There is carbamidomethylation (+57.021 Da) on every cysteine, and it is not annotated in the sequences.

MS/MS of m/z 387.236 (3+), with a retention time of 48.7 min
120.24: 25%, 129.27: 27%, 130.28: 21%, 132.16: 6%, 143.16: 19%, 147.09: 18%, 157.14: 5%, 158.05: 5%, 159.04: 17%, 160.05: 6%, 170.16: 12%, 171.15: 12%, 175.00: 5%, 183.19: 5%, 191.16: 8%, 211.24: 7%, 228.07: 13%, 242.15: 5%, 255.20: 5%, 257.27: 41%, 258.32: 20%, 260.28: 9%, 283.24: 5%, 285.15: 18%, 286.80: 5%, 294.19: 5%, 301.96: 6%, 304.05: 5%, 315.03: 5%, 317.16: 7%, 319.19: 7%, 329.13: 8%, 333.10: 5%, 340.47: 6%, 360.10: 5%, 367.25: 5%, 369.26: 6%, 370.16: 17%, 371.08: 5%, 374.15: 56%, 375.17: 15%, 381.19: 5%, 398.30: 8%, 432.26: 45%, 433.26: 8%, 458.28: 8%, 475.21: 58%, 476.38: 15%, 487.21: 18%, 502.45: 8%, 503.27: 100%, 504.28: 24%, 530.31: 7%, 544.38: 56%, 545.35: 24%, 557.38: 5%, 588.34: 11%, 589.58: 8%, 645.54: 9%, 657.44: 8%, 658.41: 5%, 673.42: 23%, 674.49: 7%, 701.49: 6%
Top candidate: RAFGALGIGGLK - very high, 99%
Theoretical neutral mass: 1158.6873 Da; Intensity explained: 56%; Bond coverage: 10 of 11; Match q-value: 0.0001; Neutral mass: 1158.686 Da; Order not shown by the fragments: F3-G4
What each peak is: 503.27 (b5); 475.21 (a5); 374.15 (y4); 544.38 (y6); 432.26 (b4); 120.24 (imm. F); 504.28 (b5 isotope); 545.35 (y6 isotope); 673.42 (b7); 487.21 (y5); 147.09 (y1); 159.04 (y3 2+); 228.07 (b2); 260.28 (y2); 329.13 (y7 2+); 657.44 (y7); 433.26 (b4 isotope); 502.45 (y11 2+); 317.16 (y3); 674.49 (b7 isotope)

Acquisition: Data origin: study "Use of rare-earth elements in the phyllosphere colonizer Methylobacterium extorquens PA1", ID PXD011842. The material is from Methylorubrum extorquens PA1. The sample: strain: PA1; material: bacterial cells; setting: in planta (Arabidopsis thaliana phyllosphere). Digestion: trypsin. The spectra come from Orbitrap Fusion, and fragmentation was by HCD. Fragment masses are of low resolution, good to about 0.5 m/z.